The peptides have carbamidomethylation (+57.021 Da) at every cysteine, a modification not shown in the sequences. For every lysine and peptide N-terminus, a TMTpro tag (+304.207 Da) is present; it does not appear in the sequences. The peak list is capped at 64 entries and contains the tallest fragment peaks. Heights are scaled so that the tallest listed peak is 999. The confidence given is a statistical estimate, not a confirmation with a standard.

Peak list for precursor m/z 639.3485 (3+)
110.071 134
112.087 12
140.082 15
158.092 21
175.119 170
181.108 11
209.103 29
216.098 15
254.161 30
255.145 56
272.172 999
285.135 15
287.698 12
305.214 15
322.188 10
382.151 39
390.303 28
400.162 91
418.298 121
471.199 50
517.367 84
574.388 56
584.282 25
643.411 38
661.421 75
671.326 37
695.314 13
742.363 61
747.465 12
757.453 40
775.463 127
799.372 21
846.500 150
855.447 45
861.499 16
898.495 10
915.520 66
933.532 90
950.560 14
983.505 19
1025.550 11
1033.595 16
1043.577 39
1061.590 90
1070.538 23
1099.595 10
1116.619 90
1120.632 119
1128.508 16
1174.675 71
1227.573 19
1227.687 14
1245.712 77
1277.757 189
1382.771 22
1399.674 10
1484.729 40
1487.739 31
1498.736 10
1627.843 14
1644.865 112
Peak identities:
| m/z | ion |
|---|---|
| 110.071 | H immonium |
| 112.087 | R-NH3 immonium |
| 158.092 | y1-NH3+ |
| 175.119 | y1+ |
| 181.108 | internal-AH-CO |
| 209.103 | internal-AH |
| 216.098 | internal-SQ |
| 254.161 | y2-H2O+ |
| 255.145 | y2-NH3+ |
| 272.172 | y2+ |
| 285.135 | internal-HF |
| 305.214 | cleaved tag |
| 322.188 | internal-LAH |
| 390.303 | a1+ |
| 400.162 | internal-HFD |
| 418.298 | b1+ |
| 471.199 | internal-AHFD |
| 517.367 | b2+ |
| 574.388 | b3+ |
| 643.411 | b4-H2O+ |
| 661.421 | b4+ |
| 671.326 | y5+ |
| 742.363 | y6+ |
| 747.465 | a5+ |
| 757.453 | b5-H2O+ |
| 775.463 | b5+ |
| 846.500 | b6+ |
| 855.447 | y7+ |
| 915.520 | b7-H2O+ |
| 933.532 | b7+ |
| 983.505 | y8+ |
| 1033.595 | a8+ |
| 1043.577 | b8-H2O+ |
| 1061.590 | b8+ |
| 1070.538 | y9+ |
| 1174.675 | b9+ |
| 1245.712 | b10+ |
| 1382.771 | b11+ |
| 1399.674 | y13+ |
| 1498.736 | y14+ |
| 1627.843 | b13-NH3+ |
| 1644.865 | b13+ |
Best hit: IVGSNASQLAHFDPR 99%
Chemical formula: C78[13C]7H135N23[15N]2O25
Monoisotopic mass: 1915.0236 Da
Backbone bonds with an ion: 13 of 14
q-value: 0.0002
Protein match: Glycerol-3-phosphate dehydrogenase [NAD(+)], cytoplasmic (Gpd1, O35077)
Protein positions: 21-35
Observed mass: 1915.024 Da
Order not fixed by the main ion series: F12-D13

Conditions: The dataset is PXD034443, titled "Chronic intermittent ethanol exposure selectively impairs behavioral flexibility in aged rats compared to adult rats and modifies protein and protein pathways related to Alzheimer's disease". Sample: Rattus norvegicus. Recorded for this sample: material: hippocampus; time: aged (70 weeks old at start); tmt mix: ethanol gavage and water gavage rats; fraction: 6. The digesting enzyme was trypsin. Note that the instrument was Q Exactive HF.